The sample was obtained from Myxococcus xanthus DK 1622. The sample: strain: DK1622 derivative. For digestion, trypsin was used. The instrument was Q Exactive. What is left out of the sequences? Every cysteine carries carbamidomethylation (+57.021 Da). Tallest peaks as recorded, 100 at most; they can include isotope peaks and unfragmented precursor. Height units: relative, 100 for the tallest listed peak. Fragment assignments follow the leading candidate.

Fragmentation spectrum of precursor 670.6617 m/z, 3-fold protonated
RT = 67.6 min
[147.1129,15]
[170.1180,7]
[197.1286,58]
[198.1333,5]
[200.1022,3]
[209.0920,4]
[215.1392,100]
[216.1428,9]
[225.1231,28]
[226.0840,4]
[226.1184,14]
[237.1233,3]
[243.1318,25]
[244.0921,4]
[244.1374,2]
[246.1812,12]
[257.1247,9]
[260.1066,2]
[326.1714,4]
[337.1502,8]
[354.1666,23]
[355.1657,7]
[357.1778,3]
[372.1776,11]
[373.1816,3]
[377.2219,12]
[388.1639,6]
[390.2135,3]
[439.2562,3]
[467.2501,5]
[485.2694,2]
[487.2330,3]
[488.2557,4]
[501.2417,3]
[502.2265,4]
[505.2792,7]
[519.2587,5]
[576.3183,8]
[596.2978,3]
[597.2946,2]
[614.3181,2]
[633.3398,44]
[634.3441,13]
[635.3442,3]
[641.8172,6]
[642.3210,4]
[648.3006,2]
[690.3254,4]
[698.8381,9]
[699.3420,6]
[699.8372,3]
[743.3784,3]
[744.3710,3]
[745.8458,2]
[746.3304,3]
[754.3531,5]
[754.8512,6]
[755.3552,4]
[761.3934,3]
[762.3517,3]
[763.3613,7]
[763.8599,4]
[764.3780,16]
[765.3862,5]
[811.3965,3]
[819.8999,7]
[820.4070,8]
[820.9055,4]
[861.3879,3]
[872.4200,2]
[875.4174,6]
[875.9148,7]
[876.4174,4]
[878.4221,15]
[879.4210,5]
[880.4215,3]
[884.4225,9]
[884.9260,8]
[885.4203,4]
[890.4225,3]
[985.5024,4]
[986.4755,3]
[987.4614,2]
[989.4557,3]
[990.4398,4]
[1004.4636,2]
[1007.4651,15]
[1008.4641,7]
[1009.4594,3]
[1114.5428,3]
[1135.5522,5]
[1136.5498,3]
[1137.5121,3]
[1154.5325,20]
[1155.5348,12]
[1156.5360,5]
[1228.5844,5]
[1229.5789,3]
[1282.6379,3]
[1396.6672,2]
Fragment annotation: y_1 +K 147.1129; y_2 +V 246.1812; y_3 +M 377.2219; y_4 +Q 505.2792; y_5 +A 576.3183; y_6 +G 633.3398; y_7 +M 764.3780; y_8 +N 878.4221; y_9 +E 1007.4651; y_10 +F 1154.5325; y_11 +K 1282.6379; y_11++ 641.8172; y_12 +N 1396.6672; y_12++ 698.8381; y_13++ +E 763.3613; y_14++ +L 819.8999; y_15++ +E 884.4225; b_2 +EI 243.1318; b_3 +E 372.1776; y_4-NH3 488.2557; y_8-NH3 861.3879; y_9-H2O 989.4557; y_9-NH3 990.4398; y_10-NH3 1137.5121; y_12-NH3++ 690.3254; y_13-H2O++ 754.3531; y_13-NH3++ 754.8512; y_14-NH3++ 811.3965; y_15-H2O++ 875.4174; y_15-NH3++ 875.9148; b_2-H2O 225.1231; b_3-H2O 354.1666; b_4-H2O 467.2501; b_5-H2O 596.2978; b_8-H2O 985.5024; b_8-NH3 986.4755; b_9-H2O 1114.5428; b_10-H2O 1228.5844; a_2 215.1392; int AQ 200.1022; int EN-H2O 226.0840; int EN 244.0921; int GAQ 257.1247; int QM 260.1066; int LEN 357.1778; int MGAQ 388.1639; int NKF 390.2135; int LENK 485.2694; int ENKF 519.2587; a_2 M+1 216.1428; b_2 M+1 244.1374; b_3 M+1 373.1816; y_6 M+1 634.3441; y_6 M+2 635.3442; y_11++ M+1 642.3210; y_12++ M+1 699.3420; y_12++ M+2 699.8372; y_13-NH3++ M+1 755.3552; y_13++ M+1 763.8599; y_7 M+1 765.3862; y_14++ M+1 820.4070; y_14++ M+2 820.9055; y_15-NH3++ M+1 876.4174; y_8 M+1 879.4210; y_8 M+2 880.4215; y_15++ M+1 884.9260; y_15++ M+2 885.4203; y_9 M+1 1008.4641; y_9 M+2 1009.4594; y_10 M+1 1155.5348; y_10 M+2 1156.5360; b_10-H2O M+1 1229.5789
Top hit: EIELENKFENMGAQMVK 99%
Elemental formula: C86H140N22O29S2; Theoretical neutral mass: 2008.9598 Da; Share of listed intensity explained: 79%; Bond coverage: 15 of 16; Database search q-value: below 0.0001; Source protein: Chaperonin GroEL 2 (groEL2, Q1D2S1); Protein positions: 58-74; Organism: Myxococcus xanthus; Stretches of unproven order: E1-I2